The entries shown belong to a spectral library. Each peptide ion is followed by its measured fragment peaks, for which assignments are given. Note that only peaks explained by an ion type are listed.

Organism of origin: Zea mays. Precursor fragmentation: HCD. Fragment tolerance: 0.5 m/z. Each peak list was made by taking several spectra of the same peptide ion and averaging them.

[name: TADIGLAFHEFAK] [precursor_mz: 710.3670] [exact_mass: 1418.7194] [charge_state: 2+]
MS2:
1248.7 / 14 "y11 iso1"
1247.7 / 25 "y11"
1132.7 / 16 "y10"
1020.6 / 53 "y9 iso1"
1019.6 / 100 "y9"
962.6 / 23 "y8"
850.5 / 22 "y7 iso1"
849.6 / 55 "y7"
631.4 / 34 "y5"
458.3 / 15 "b5"
147.1 / 25 "y1"
Reliability: very strong, 99%

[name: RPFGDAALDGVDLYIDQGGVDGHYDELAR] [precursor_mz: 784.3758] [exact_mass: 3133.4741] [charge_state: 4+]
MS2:
1532.8 / 15 "y14 iso1"
1531.8 / 21 "y14"
1416.7 / 8 "y13"
1328.7 / 13 "b13 iso1"
1327.8 / 18 "b13"
1289.7 / 26 "y12 iso1"
1288.7 / 47 "y12"
1232.7 / 11 "y11 iso1"
1231.7 / 20 "y11"
1215.7 / 43 "b12 iso1"
1214.7 / 77 "b12"
1197.7 / 11 "b12-17"
1196.6 / 11 "b12-18"
1174.6 / 12 "y10"
1099.6 / 17 "b11"
1076.6 / 30 "y9 iso1"
1075.6 / 60 "y9"
1071.7 / 9 "a11"
1018.8 / 43 "y18(2+)"
1001.6 / 47 "b10 iso1"
1000.6 / 100 "b10"
961.6 / 42 "y8 iso1"
960.7 / 77 "y8"
926.6 / 5 "b9-17"
904.7 / 91 "y16(2+)"
800.6 / 16 "a8"
573.4 / 27 "b5"
538.5 / 16 "y9(2+)"
458.4 / 5 "b4"
Reliability: very strong, 99%